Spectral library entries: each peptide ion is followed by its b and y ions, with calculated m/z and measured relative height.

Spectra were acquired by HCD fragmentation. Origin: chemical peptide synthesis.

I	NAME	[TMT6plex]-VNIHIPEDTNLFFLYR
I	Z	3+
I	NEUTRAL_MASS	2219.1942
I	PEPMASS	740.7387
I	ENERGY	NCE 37
#peak_mz | intensity | label
556.37 | 100 | b3
693.42 | 56 | b4
347.22 | 44 | b4^2
1414.70 | 41 | y11
443.28 | 28 | b2
745.40 | 15 | y5
1073.58 | 15 | y8
1188.60 | 13 | y9
806.51 | 12 | b5
1317.65 | 9 | y10
175.12 | 8 | y1
598.33 | 8 | y4
858.49 | 7 | y6
972.53 | 7 | y7
329.24 | 4 | b1
338.18 | 4 | y2
451.27 | 4 | y3
707.85 | 4 | y11^2
403.76 | 3 | b5^2
681.86 | 2 | b10^2
452.28 | 1 | b6^2
738.41 | 1 | b11^2
1527.78 | 1 | y12
$$$$

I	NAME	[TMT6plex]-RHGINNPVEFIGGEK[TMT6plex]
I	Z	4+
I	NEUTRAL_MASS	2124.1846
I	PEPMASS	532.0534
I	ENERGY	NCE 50
#peak_mz | intensity | label
461.26 | 100 | b6^2
376.28 | 33 | y1
509.79 | 32 | b7^2
619.36 | 26 | y4
404.24 | 19 | b5^2
921.52 | 14 | b6
559.33 | 8 | b8^2
562.34 | 8 | y3
623.85 | 6 | b9^2
386.27 | 5 | b1
505.32 | 5 | y2
807.48 | 5 | b5
290.68 | 3 | b3^2
347.22 | 2 | b4^2
416.23 | 2 | b9^3
580.35 | 2 | b3
693.44 | 2 | b4
732.45 | 2 | y5
262.17 | 1 | b2^2
523.33 | 1 | b2
$$$$

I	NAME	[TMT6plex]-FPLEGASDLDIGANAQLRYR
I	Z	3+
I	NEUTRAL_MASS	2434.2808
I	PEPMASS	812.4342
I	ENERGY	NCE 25
#peak_mz | intensity | label
581.33 | 100 | y10^2
1030.03 | 57 | y19^2
377.24 | 54 | b1
695.38 | 48 | y12^2
1274.65 | 26 | b10
1046.54 | 19 | b8
860.44 | 14 | y16^2
716.42 | 10 | b4
175.12 | 7 | y1
1131.09 | 6 | b19^2
1276.68 | 5 | y11
524.79 | 3 | y9^2
587.38 | 3 | b3
773.44 | 3 | b5
844.48 | 3 | b6
924.96 | 3 | y17^2
1048.56 | 3 | y9
1049.56 | 3 | b18^2
338.18 | 2 | y2
403.74 | 2 | y6^2
638.84 | 2 | y11^2
752.90 | 2 | y13^2
931.51 | 2 | b7
1161.65 | 2 | y10
474.29 | 1 | b2
920.51 | 1 | y7
981.51 | 1 | y18^2
1159.62 | 1 | b9
1387.73 | 1 | b11
$$$$

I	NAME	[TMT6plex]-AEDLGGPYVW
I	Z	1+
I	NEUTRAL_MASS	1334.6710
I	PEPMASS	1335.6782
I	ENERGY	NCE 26
#peak_mz | intensity | label
1131.59 | 100 | b9
1032.52 | 42 | b8
772.40 | 29 | b6
545.28 | 27 | b3
658.36 | 20 | b4
715.38 | 19 | b5
430.25 | 6 | b2
869.46 | 4 | b7
301.21 | 3 | b1
564.28 | 2 | y4
791.41 | 2 | y7
$$$$

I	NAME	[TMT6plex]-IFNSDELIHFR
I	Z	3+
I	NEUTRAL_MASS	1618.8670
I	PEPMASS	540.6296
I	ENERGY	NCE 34
#peak_mz | intensity | label
459.25 | 100 | y3
572.33 | 64 | y4
230.13 | 49 | y3^2
322.19 | 40 | y2
343.25 | 36 | b1
935.47 | 35 | b6
490.32 | 34 | b2
806.42 | 31 | b5
604.37 | 26 | b3
685.41 | 24 | y5
175.12 | 23 | y1
286.67 | 21 | y4^2
1048.55 | 14 | b7
814.46 | 13 | y6
343.21 | 12 | y5^2
691.40 | 10 | b4
407.73 | 6 | y6^2
929.48 | 6 | y7
465.25 | 3 | y7^2
508.76 | 3 | y8^2
1016.52 | 3 | y8
1161.64 | 3 | b8
649.85 | 1 | b9^2
$$$$

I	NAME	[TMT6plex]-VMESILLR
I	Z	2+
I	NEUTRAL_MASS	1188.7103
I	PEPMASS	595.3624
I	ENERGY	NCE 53
#peak_mz | intensity | label
175.12 | 100 | y1
589.32 | 99 | b3
329.24 | 78 | b1
460.28 | 56 | b2
676.35 | 51 | b4
288.20 | 9 | y2
601.40 | 7 | y5
401.29 | 5 | y3
789.44 | 3 | b5
514.37 | 2 | y4
730.45 | 1 | y6
861.49 | 1 | y7
$$$$

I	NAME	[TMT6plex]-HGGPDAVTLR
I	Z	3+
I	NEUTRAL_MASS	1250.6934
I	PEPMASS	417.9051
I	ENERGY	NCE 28
#peak_mz | intensity | label
481.27 | 100 | b3
347.18 | 75 | b5^2
674.38 | 49 | y6
559.36 | 48 | y5
386.22 | 45 | y7^2
488.32 | 42 | y4
389.25 | 38 | y3
241.14 | 29 | b3^2
382.70 | 26 | b6^2
367.23 | 16 | b1
424.25 | 14 | b2
212.63 | 13 | b2^2
175.12 | 11 | y1
184.12 | 8 | b1^2
764.39 | 6 | b6
288.20 | 5 | y2
693.35 | 4 | b5
771.44 | 4 | y7
289.67 | 3 | b4^2
432.23 | 3 | b7^2
244.66 | 2 | y4^2
414.73 | 2 | y8^2
$$$$

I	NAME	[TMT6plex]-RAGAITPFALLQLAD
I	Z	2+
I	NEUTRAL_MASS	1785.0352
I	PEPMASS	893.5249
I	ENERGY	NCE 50
#peak_mz | intensity | label
522.31 | 100 | b8^2
448.78 | 75 | b7^2
557.83 | 37 | b9^2
799.50 | 34 | b6
585.37 | 32 | b4
1043.62 | 22 | b8
1114.66 | 19 | b9
698.45 | 16 | b5
205.08 | 14 | y2
514.33 | 11 | b3
134.04 | 8 | y1
614.37 | 4 | b10^2
457.31 | 3 | b2
1227.74 | 3 | b10
896.55 | 1 | b7
$$$$

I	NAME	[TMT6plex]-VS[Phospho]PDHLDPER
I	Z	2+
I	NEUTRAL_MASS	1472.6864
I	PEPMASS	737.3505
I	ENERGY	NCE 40
#peak_mz | intensity | label
401.21 | 100 | y3
175.12 | 33 | y1
766.38 | 14 | y6
329.24 | 10 | b1
978.46 | 4 | y8
304.16 | 2 | y2
708.32 | 2 | b4
496.24 | 1 | b2
516.24 | 1 | y4
$$$$

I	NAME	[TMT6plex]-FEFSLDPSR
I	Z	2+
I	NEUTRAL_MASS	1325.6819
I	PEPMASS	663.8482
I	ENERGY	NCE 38
#peak_mz | intensity | label
359.20 | 100 | y3
968.49 | 25 | b6
175.12 | 17 | y1
506.28 | 10 | b2
377.24 | 7 | b1
740.38 | 6 | b4
653.35 | 4 | b3
821.42 | 2 | y7
853.47 | 2 | b5
262.15 | 1 | y2
950.46 | 1 | y8
$$$$